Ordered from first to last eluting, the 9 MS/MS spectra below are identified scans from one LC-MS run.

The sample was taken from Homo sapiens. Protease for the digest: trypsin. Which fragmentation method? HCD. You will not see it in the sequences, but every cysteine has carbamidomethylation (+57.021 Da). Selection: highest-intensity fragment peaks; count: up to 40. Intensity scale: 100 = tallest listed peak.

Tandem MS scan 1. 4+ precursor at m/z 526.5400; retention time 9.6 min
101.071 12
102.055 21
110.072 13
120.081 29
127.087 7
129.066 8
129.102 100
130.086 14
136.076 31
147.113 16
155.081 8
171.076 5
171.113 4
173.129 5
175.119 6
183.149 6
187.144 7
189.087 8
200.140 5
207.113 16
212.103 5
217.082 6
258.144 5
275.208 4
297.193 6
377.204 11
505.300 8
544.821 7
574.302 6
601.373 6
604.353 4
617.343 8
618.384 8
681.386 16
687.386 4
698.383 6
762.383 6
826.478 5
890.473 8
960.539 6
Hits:
1. KVSENNETIKDNILKTEK: 0.90
Precursor mass error: +4.3 ppm | Bonds covered: 6 of 17 | Order not fixed by the main ion series: K1-I9, D11-I13, T16-E17
Annotated peaks:
147.11: y1
377.20: y3
505.30: y4
618.38: y5
960.54: y8
544.82: y9(2+)
129.10: y1-H2O
130.09: y1-NH3
258.14: y2-H2O
297.19: b3-H2O
102.06: E immonium

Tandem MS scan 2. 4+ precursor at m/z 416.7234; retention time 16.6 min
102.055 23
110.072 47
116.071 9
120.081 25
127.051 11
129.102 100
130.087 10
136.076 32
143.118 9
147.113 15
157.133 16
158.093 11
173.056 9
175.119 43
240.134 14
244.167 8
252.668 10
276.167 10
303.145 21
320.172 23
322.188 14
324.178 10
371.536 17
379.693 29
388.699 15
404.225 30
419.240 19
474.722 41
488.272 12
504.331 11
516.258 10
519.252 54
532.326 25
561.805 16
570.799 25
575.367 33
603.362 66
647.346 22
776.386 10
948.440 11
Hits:
1. YRVLAIGDEKDQTR: 0.99
Precursor mass error: -2.7 ppm | Bonds covered: 11 of 13 | Order not fixed by the main ion series: Y1-R2, G7-D8
Annotated peaks:
175.12: y1
276.17: y2
404.23: y3
519.25: y4
647.35: y5
324.18: y5(2+)
776.39: y6
388.70: y6(2+)
948.44: y8
474.72: y8(2+)
320.17: b2
419.24: b3
532.33: b4
603.36: b5
158.09: y1-NH3
379.69: y6-H2O(2+)
303.15: b2-NH3
504.33: a4
575.37: a5
173.06: int(GD)
102.06: E immonium
136.08: Y immonium

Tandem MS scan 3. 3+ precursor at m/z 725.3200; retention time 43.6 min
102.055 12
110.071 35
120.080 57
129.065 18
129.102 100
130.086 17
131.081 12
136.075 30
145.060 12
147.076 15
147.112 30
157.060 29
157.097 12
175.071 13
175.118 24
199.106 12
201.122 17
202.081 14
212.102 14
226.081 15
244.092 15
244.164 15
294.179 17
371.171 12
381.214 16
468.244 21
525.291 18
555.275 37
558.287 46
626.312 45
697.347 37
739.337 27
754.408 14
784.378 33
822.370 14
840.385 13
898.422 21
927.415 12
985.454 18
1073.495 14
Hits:
1. SGFKGFDTSSSSSNSAASSSFK with an M+1 precursor: 0.85
Bonds covered: 14 of 21 | Order not fixed by the main ion series: S1-G2, F3-D7
Annotated peaks:
147.11: y1
294.18: y2
381.21: y3
468.24: y4
555.28: y5
626.31: y6
697.35: y7
784.38: y8
898.42: y9
985.45: y10
145.06: b2
739.34: b7
840.39: b8
927.42: b9
129.10: y1-H2O
130.09: y1-NH3
822.37: b8-H2O
147.08: int(SS-CO)
157.06: int(SS-H2O)
175.07: int(SS)
202.08: int(SN)
120.08: F immonium

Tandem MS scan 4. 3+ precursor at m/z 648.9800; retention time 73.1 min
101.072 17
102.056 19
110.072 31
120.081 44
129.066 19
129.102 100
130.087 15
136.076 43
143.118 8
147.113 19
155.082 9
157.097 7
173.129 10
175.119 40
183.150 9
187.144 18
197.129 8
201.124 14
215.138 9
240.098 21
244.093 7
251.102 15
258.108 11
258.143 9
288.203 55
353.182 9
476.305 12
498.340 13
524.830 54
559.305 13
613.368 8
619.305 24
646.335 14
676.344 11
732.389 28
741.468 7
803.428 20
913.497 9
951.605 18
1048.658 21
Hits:
1. EQLDQAGSANQALSEDIR: 0.90
Precursor mass error: -0.1 ppm | Bonds covered: 6 of 17 | Order not fixed by the main ion series: E1-Q2, L3-Q11, S14-D16
Annotated peaks:
175.12: y1
288.20: y2
619.31: y5
732.39: y6
803.43: y7
258.11: b2
240.10: b2-H2O
353.18: b3-H2O
102.06: a1
101.07: Q immonium

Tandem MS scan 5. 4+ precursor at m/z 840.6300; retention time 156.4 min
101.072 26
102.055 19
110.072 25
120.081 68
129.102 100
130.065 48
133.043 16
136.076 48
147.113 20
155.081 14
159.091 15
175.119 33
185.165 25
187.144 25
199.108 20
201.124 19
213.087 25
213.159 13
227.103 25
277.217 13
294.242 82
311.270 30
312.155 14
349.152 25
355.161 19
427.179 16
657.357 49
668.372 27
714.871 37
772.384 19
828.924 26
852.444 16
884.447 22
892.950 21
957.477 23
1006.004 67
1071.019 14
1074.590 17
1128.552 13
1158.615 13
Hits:
1. NSFYM(+15.99)GTCQDEPEQLDDWNRIAELQQR: 0.90
Precursor mass error: +8.6 ppm | Bonds covered: 9 of 26 | Order not fixed by the main ion series: N1-F3, Y4-E11, W18-Q26
Annotated peaks:
175.12: y1
657.36: y10(2+)
714.87: y11(2+)
772.38: y12(2+)
828.92: y13(2+)
892.95: y14(2+)
957.48: y15(2+)
1006.00: y16(2+)
349.15: b3
884.45: y14-NH3(2+)
355.16: int(PEQ)
101.07: Q immonium
102.06: E immonium
120.08: F immonium
133.04: C(cam) immonium
136.08: Y immonium
159.09: W immonium

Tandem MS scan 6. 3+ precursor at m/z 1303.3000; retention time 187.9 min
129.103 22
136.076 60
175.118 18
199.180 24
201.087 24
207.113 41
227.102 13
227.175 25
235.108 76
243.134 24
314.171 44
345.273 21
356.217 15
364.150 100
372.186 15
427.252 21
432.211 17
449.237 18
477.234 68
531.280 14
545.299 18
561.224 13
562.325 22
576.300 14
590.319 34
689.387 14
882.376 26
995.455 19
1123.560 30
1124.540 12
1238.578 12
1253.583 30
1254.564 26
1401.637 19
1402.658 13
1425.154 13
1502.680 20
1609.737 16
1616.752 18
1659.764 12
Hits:
1. YAELLVSQGVVNQPEYEEEISKYDKICEEAFAR with an M+1 precursor: 0.85
Bonds covered: 13 of 32 | Order not fixed by the main ion series: Y1-A2, S7-Q13, P14-I20, S21-K22, C27-A32
Annotated peaks:
175.12: y1
882.38: y7
995.46: y8
1123.56: y9
1238.58: y10
1401.64: y11
1616.75: y13
1253.58: y20(2+)
1609.74: y27(2+)
235.11: b2
364.15: b3
477.23: b4
590.32: b5
689.39: b6
207.11: a2
449.24: a4
562.33: a5
199.18: int(LL-CO)
201.09: int(AE)
227.10: int(PE)
227.18: int(LL)
243.13: int(EL)
314.17: int(AEL)
356.22: int(ELL)
372.19: int(VSQG)
427.25: int(AELL)
136.08: Y immonium

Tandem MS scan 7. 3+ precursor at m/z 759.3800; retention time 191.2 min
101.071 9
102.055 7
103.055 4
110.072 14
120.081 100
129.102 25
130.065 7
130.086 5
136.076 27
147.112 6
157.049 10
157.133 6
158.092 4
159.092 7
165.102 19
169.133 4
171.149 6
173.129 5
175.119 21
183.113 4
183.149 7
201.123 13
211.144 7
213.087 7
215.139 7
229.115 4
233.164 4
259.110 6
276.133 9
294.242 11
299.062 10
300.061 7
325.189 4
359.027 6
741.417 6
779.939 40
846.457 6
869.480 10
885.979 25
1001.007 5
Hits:
1. FQDDPDVRYTAVSSFIFLR: 0.90
Precursor mass error: -4.0 ppm | Bonds covered: 5 of 18 | Order not fixed by the main ion series: F1-Q2, P5-D6, V7-V12, S13-L18
Annotated peaks:
175.12: y1
869.48: y7
779.94: y13(2+)
885.98: y15(2+)
1001.01: y17(2+)
276.13: b2
158.09: y1-NH3
259.11: b2-NH3
213.09: int(DP)
101.07: Q immonium
120.08: F immonium
136.08: Y immonium

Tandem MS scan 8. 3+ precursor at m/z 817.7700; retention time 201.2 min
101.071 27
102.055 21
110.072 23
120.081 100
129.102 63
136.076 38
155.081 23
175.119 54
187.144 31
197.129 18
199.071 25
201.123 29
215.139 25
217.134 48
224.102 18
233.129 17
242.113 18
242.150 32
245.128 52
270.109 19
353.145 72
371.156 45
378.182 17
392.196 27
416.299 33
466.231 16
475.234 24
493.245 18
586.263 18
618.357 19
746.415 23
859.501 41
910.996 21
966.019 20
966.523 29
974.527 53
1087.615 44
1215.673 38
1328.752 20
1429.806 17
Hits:
1. ESATLQPFFTLQLDIQSDKIR with an M+1 precursor: 0.90
Bonds covered: 11 of 20 | Order not fixed by the main ion series: E1-Q6, P7-F9, S17-D18, K19-I20
Annotated peaks:
175.12: y1
416.30: y3
618.36: y5
746.42: y6
859.50: y7
974.53: y8
1087.62: y9
1215.67: y10
1328.75: y11
1429.81: y12
911.00: y15(2+)
966.02: y16-H2O(2+)
966.52: y16-NH3(2+)
199.07: b2-H2O
270.11: b3-H2O
371.16: b4-H2O
102.06: a1
187.14: int(TL-CO)
197.13: int(TL-H2O)
215.14: int(TL)
217.13: int(PF-CO)
242.15: int(LQ)
245.13: int(PF)
392.20: int(PFF)
493.25: int(PFFT)
101.07: Q immonium
120.08: F immonium

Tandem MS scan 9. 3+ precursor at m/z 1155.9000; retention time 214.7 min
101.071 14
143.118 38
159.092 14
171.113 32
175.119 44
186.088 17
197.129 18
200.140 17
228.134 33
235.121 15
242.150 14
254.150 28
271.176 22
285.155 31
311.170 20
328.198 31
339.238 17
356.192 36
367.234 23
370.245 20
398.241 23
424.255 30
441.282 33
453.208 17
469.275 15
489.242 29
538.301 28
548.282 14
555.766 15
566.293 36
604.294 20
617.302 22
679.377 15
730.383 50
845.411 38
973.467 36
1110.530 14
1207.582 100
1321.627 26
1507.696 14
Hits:
1. AGGLGLNLQAADTVVIFDSDWNPHQDLQAQDR with an M+1 precursor: 0.90
Bonds covered: 13 of 31 | Order not fixed by the main ion series: A1-G3, L4-G5, N7-D20, A29-D31
Annotated peaks:
175.12: y1
489.24: y4
617.30: y5
730.38: y6
845.41: y7
973.47: y8
1110.53: y9
555.77: y9(2+)
1207.58: y10
604.29: y10(2+)
1321.63: y11
1507.70: y12
186.09: b3
356.19: b5
469.28: b6
566.29: b7-NH3
679.38: b8-NH3
101.07: a2
328.20: a5
441.28: a6
143.12: int(GL-CO)
171.11: int(GL)
200.14: int(LN-CO)
228.13: int(LN)
235.12: int(PH)
242.15: int(LQ)
285.16: int(GLN)
398.24: int(LGLN)
159.09: W immonium